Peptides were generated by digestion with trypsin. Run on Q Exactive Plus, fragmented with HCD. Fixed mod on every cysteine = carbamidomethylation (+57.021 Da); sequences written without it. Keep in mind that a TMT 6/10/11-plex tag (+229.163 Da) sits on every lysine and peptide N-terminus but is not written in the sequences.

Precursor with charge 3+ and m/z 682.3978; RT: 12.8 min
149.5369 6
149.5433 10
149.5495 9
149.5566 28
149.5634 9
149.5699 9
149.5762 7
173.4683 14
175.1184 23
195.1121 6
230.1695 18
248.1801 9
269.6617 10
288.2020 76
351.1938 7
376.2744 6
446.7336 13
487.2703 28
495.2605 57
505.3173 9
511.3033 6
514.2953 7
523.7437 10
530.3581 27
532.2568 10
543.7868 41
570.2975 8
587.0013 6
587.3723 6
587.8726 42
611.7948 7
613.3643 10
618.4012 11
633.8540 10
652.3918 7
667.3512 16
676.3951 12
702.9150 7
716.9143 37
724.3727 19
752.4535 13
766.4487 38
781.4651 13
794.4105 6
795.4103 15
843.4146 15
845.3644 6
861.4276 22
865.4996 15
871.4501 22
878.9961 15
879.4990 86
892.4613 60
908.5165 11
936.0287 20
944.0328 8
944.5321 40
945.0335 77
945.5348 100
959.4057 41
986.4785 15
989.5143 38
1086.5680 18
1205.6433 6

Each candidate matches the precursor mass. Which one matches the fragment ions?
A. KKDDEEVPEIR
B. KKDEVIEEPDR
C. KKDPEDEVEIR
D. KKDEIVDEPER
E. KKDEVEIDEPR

KKDDEEVPEIR, option A.

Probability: 99%
Annotated peaks:
175.1184,y1
230.1695,cleaved tag
288.2020,y2
514.2953,y4
530.3581,b3^2
587.8726,b4^2
613.3643,y5
652.3918,b5^2
676.3951,precursor-H2O^3
716.9143,b6^2
766.4487,b7^2
871.4501,y7
879.4990,b9^2
936.0287,b10^2
986.4785,y8